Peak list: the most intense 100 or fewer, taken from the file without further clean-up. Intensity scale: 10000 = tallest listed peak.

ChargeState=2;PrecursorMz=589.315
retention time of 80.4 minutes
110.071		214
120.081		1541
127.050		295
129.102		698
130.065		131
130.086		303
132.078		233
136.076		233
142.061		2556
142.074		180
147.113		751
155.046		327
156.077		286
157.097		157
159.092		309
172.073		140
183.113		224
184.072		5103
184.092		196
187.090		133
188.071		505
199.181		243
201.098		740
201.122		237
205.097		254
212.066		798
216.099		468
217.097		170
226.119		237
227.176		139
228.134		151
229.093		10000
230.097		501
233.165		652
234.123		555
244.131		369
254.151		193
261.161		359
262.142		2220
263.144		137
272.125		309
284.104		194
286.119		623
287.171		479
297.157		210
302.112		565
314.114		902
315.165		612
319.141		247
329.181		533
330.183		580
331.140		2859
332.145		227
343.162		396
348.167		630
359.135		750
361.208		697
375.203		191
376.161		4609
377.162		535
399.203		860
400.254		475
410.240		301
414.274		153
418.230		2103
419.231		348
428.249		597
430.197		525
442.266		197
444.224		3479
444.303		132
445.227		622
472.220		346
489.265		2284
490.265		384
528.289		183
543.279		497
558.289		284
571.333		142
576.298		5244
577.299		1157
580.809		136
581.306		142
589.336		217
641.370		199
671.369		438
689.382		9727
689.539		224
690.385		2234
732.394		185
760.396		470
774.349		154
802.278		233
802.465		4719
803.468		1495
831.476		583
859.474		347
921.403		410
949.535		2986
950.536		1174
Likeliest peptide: (cam)-GNFILSAGVDK, low, 60%
Fragment matches: 147.113 -> y1+ | 262.142 -> y2+ | 361.208 -> y3+ | 418.230 -> y4+ | 489.265 -> y5+ | 576.298 -> y6+ | 689.382 -> y7+ | 802.465 -> y8+ | 949.535 -> y9+ | 229.093 -> b2+ | 376.161 -> b3+ | 760.396 -> b7+ | 129.102 -> y1-H2O+ | 130.086 -> y1-NH3+ | 244.131 -> y2-H2O+ | 558.289 -> y6-H2O+ | 671.369 -> y7-H2O+ | 212.066 -> b2-NH3+ | 359.135 -> b3-NH3+ | 472.220 -> b4-NH3+ | 201.098 -> a2+ | 348.167 -> a3+ | 157.097 -> internal GV | 183.113 -> internal LS-H2O | 199.181 -> internal IL-CO | 201.122 -> internal LS | 216.099 -> internal SAG | 227.176 -> internal IL | 228.134 -> internal AGV | 233.165 -> internal FI-CO | 261.161 -> internal FI | 272.125 -> internal GVD | 315.165 -> internal SAGV | 329.181 -> internal LSAG | 343.162 -> internal AGVD | 375.203 -> internal NFI | 120.081 -> Imm-F | 230.097 -> b2+ isotope | 263.144 -> y2+ isotope | 377.162 -> b3+ isotope | 419.231 -> y4+ isotope | 490.265 -> y5+ isotope | 577.299 -> y6+ isotope | 690.385 -> y7+ isotope | 803.468 -> y8+ isotope | 950.536 -> y9+ isotope

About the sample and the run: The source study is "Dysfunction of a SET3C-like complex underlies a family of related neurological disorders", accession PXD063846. This sample is of Mus musculus origin. Recorded for this sample: strain: Flp-In T-REx 293; material: cells; genotype: TBLR1 knockout; treatment: bait: wild-type TBLR1-mCherry. Protease for the digest: trypsin. Fragmented by HCD.